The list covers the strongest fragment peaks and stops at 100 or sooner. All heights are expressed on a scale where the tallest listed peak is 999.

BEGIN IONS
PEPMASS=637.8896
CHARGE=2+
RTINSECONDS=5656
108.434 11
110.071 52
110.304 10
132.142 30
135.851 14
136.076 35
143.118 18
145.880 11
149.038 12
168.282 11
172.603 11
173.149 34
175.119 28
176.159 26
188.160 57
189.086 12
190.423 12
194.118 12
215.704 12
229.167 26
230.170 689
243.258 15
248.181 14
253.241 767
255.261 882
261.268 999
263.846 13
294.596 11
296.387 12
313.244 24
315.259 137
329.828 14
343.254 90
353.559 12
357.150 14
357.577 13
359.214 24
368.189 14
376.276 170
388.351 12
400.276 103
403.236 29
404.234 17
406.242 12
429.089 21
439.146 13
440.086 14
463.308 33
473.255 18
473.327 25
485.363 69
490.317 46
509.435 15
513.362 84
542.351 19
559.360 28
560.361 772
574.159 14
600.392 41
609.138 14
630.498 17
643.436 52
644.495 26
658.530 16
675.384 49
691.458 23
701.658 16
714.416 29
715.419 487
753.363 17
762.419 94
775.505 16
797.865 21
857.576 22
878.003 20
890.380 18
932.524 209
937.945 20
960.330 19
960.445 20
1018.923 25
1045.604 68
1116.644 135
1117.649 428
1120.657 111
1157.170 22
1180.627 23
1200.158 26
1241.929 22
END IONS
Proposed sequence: (tmt)-IGISDPSK(tmt)
Probability correct: 99%
PTMs: a TMT 6/10/11-plex tag on the N-terminus and a TMT 6/10/11-plex tag on K8
Formula: C51[13C]8H101N11[15N]2O17
Share of listed intensity explained: 39%
Observed mass: 1273.765 Da
Order not fixed by the main ion series: none
Peak identities: 230.170 -> tag ion; 315.259 -> a1; 343.254 -> b1; 376.276 -> y1; 400.276 -> b2; 463.308 -> y2; 485.363 -> a3; 513.362 -> b3; 542.351 -> y3-H2O; 560.361 -> y3; 600.392 -> b4; 675.384 -> y4; 715.419 -> b5; 762.419 -> y5; 932.524 -> y7

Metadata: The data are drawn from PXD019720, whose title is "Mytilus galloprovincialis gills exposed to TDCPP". The sample was sourced from Mytilus galloprovincialis. Sample details: run type: fraction series; material: gills; mixed conditions: control, solvent control (acetone) and TDCPP 10 µg/L at 7 and 28 days; extract: high pH reversed-phase peptide fraction; fraction: fraction 5. The protease here was trypsin. Analysis was carried out on LTQ Orbitrap Elite.